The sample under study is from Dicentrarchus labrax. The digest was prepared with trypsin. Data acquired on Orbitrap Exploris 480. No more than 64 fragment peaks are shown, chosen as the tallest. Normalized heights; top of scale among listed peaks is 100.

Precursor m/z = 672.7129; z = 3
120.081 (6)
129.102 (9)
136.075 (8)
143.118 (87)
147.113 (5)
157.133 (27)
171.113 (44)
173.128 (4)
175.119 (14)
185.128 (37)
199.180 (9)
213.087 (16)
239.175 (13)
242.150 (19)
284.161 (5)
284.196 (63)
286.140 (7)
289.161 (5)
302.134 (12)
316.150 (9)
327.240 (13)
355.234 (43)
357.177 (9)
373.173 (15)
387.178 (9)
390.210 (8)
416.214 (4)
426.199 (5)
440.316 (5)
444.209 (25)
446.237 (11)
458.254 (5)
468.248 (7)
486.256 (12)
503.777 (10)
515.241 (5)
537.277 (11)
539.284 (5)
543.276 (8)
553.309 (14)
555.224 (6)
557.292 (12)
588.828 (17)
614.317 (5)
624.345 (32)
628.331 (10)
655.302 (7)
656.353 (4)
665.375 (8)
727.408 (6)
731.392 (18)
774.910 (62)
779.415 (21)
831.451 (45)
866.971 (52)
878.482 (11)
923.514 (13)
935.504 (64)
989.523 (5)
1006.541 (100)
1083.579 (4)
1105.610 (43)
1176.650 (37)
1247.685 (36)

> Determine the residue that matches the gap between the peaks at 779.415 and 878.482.
The distance between the peaks is 99.067, which fits the residue mass of valine (V), 99.068.

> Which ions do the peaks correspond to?
y1 = 175.119, y3 = 289.161, y4 = 390.210, y5 = 537.277, y6 = 665.375, y7 = 779.415, y8 = 878.482, y9 = 935.504, y10 = 1006.541, y10++ = 503.777, y11 = 1105.610, y11++ = 553.309, y12 = 1176.650, y12++ = 588.828, y13 = 1247.685, y13++ = 624.345, y15++ = 731.392, y16++ = 774.910, y17++ = 831.451, y18++ = 866.971, y19++ = 923.514, b2 = 171.113, b3 = 284.196, b4 = 355.234, y10-NH3 = 989.523, a2 = 143.118, a4 = 327.240, internal IA-CO = 157.133, internal IA = 185.128, internal VAA = 242.150, internal DVA = 286.140, internal SDV = 302.134, internal LSD = 316.150, internal DVAA = 357.177, internal SDVA = 373.173, imm. F = 120.081

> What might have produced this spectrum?
* GIIALSDVAAVAGVNKFTGGR, firm, 99%